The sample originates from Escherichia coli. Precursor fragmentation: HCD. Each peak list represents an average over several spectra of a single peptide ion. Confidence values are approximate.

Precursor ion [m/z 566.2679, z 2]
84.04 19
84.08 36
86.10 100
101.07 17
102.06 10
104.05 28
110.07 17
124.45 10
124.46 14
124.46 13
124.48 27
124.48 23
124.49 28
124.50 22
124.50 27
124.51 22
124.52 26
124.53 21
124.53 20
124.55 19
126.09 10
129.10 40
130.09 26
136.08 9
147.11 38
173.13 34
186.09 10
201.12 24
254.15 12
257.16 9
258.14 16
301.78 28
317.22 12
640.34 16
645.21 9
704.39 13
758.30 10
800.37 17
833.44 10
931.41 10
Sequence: LSMC[Carbamidomethyl]HEVQK
Estimated confidence: 99%
Modifications: carbamidomethylation on C4
Molecular formula: C46H78N14O15S2
Explained intensity: 55%
Bond coverage: 5 of 8
Taxon: Escherichia coli
Assignments:
84.04 19 imm(E-H2O)
84.08 36 imm(K-NH3)
86.10 100 imm(L/I)
101.07 17 imm(Q)
102.06 10 imm(E)
104.05 28 imm(M)
110.07 17 imm(H)
124.45 10 ?
124.46 14 ?
124.46 13 ?
124.48 27 ?
124.48 23 ?
124.49 28 ?
124.50 22 ?
124.50 27 ?
124.51 22 ?
124.52 26 ?
124.53 21 ?
124.53 20 ?
124.55 19 ?
126.09 10 ?
129.10 40 y_1-H2O
130.09 26 y_1-NH3
136.08 9 ?
147.11 38 y_1
173.13 34 a_2
186.09 10 ?
201.12 24 b_2
254.15 12 ?
257.16 9 y_2-H2O
258.14 16 y_2-NH3
301.78 28 ?
317.22 12 ?
640.34 16 y_5
645.21 9 ?
704.39 13 ?
758.30 10 b_6
800.37 17 y_6
833.44 10 ?
931.41 10 y_7